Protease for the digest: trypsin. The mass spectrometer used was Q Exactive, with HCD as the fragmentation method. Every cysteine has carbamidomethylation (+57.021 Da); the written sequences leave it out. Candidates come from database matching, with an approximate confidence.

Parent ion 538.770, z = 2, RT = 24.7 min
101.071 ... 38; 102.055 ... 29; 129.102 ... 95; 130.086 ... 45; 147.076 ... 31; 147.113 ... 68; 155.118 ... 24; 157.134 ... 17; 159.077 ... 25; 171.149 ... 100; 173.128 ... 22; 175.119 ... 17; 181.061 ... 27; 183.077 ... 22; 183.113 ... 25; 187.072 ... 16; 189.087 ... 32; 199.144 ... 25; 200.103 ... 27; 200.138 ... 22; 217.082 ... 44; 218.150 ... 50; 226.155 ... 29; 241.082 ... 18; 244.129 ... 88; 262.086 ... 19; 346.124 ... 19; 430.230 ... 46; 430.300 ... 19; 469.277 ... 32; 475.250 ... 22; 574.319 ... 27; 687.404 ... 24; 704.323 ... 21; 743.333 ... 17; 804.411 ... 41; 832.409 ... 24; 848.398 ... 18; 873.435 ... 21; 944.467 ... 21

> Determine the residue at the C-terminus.
The residue is lysine (K).

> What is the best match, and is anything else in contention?
NM(ox)QLVADAAK
Assignment confidence: 90%

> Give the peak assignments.
y1-H2O (129.102); y1 (147.113); y2 (218.150); y1-NH3 (130.086); Imm-Q (101.071); y6 (574.319); y7 (687.404); y5 (475.250); y2-H2O (200.138); b2 (262.086)

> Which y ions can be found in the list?
y1, y2, y5, y6 and y7.

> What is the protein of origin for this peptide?
Biotin carboxylase (D9Q98_006158, A0A9D4TX37), residues 538 to 547.

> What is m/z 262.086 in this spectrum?
You are looking at b2 at m/z 262.086, which corresponds to the first 2 residues (NM), charge 1+.

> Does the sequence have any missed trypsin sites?
None present.